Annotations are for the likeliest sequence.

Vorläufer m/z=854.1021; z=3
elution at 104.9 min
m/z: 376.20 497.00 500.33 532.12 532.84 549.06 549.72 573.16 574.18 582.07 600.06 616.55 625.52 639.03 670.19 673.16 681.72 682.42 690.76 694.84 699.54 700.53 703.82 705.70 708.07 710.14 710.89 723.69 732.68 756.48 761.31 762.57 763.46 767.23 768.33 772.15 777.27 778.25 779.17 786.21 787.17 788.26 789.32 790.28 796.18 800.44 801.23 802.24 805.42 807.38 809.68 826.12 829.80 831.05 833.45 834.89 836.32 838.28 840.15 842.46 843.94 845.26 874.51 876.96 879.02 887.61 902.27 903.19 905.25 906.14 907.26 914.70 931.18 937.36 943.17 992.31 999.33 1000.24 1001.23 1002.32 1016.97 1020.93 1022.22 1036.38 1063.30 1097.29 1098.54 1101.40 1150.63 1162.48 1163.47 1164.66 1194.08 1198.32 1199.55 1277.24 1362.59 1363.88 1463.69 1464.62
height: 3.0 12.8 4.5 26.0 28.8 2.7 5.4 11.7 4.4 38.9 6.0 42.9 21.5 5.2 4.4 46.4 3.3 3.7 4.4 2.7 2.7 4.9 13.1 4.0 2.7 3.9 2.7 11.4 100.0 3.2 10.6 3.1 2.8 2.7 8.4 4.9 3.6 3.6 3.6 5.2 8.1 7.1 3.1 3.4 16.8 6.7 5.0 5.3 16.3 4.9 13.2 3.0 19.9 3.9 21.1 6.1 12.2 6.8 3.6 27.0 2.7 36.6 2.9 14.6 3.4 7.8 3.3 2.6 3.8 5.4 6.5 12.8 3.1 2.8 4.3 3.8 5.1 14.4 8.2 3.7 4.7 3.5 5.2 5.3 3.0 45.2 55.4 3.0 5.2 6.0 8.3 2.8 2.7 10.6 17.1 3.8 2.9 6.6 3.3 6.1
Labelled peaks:
- 787.17: y7
- 943.17: y9
- 1000.24: y10
- 1097.29: y11
- 549.06: y11++
- 1198.32: y12
- 573.16: b3
- 670.19: b4
- 767.23: b5
- 992.31: b7
- 1063.30: b8
- 532.12: b8++
- 1162.48: b9
- 1362.59: b11
- 1463.69: b12
- 732.68: b12++
- 809.68: b14++
- 845.26: y9-H3PO4
- 902.27: y10-H3PO4
- 999.33: y11-H3PO4
- 836.32: a6
- 574.18: b3 13C
- 1001.23: y10 13C
First choice: (tmt)-VDEPPPQAVSLTPGGVSS(ph)SALSR [weak]; else (tmt)-VDEPPPQAVSLTPGGVSSS(ph)ALSR [very weak]; else (tmt)-VDEPPPQAVSLTPGGVSSSALS(ph)R [very weak]; else (tmt)-VDEPPPQAVSLTPGGVS(ph)SSALSR [very weak]
Localization is not certain.
From protein: Endothelial cell-selective adhesion molecule (Esam, Q925F2)
Protein positions: 354-376
Precursor neutral mass: 2559.284 Da

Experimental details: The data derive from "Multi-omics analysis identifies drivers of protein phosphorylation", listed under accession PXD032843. The sample originates from Mus musculus. The sample: strain: Collaborative Cross strains (mixed in multiplex); material: liver; treatment: fasted 6 hours; extract: Fe-NTA phosphopeptide enrichment; multiplexed samples: male and female mice of 58 Collaborative Cross strains plus pooled reference. Digestion protease: trypsin. Fragmentation mode: CID. The fragment scans are low resolution (about ±0.5 m/z).